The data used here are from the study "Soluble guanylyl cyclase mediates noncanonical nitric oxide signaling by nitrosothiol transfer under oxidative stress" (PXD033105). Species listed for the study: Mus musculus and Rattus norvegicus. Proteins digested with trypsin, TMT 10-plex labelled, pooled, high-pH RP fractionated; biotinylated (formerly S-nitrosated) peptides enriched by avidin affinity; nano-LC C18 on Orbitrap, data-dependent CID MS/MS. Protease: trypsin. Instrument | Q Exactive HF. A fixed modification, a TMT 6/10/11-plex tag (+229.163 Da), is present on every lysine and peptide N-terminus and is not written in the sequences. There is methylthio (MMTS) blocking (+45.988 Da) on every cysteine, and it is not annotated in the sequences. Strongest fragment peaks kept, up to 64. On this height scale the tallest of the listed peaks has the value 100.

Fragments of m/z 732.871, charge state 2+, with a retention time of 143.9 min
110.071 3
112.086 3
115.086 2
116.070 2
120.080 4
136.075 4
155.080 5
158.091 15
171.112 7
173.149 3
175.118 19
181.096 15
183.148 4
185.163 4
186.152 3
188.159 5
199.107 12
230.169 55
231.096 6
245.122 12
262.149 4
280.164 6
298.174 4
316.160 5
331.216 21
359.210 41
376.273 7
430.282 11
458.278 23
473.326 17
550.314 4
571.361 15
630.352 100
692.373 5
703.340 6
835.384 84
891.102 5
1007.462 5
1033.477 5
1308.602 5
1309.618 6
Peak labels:
- immonium R-NH3, 112.086
- y1-NH3, 158.091
- internal-VA, 171.112
- y1, 175.118
- internal-PT-H2O, 181.096
- internal-PT, 199.107
- cleaved tag, 230.169
- y2-NH3, 245.122
- y2, 262.149
- internal-PTV-H2O, 280.164
- internal-PTV, 298.174
- y3-NH3, 316.160
- a1, 331.216
- b1, 359.210
- a2, 430.282
- b2, 458.278
- b3, 571.361
- y6, 630.352
- b5, 835.384
- y9, 1007.462
- b7, 1033.477
Proposed peptide: EVLCDPTVASR [99%]
PTMs: only the fixed ones
Protein: Protein pelota homolog (Pelo, Q5XIP1)
Position in protein: 255-265
Measured neutral mass: 1463.727 Da
Order not shown by the fragments: C4-D5, P6-T7, V8-A9